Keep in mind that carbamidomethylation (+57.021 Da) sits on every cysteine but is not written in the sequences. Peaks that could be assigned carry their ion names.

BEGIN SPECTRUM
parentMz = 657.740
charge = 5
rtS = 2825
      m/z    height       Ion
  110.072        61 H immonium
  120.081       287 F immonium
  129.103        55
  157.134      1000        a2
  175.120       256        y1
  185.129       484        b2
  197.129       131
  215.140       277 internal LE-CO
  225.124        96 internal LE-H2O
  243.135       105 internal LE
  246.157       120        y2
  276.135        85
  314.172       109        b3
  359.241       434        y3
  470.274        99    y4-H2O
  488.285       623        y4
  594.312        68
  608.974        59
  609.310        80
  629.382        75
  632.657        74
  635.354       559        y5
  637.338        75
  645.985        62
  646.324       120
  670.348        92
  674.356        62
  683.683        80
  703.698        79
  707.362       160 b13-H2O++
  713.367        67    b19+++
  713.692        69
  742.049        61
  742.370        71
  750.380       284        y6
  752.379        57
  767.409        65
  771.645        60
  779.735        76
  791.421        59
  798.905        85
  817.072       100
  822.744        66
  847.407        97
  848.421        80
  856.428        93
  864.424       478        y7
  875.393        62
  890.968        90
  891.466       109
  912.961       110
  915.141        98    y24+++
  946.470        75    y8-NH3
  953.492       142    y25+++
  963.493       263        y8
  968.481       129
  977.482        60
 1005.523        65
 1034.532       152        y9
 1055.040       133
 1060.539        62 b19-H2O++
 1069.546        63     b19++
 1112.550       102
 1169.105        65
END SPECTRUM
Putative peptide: ALELDSNNEKGLFRRGEAHLAVNDFELAR
Confidence: high, 99%
Other contenders: nothing close
Modifications: none
Formula: C142H226N44O46
Monoisotopic mass: 3283.6698 Da
Neutral mass: 3283.664 Da

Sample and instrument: Source species: Homo sapiens. Proteins were proteolysed with trypsin. Fragmentation used: HCD.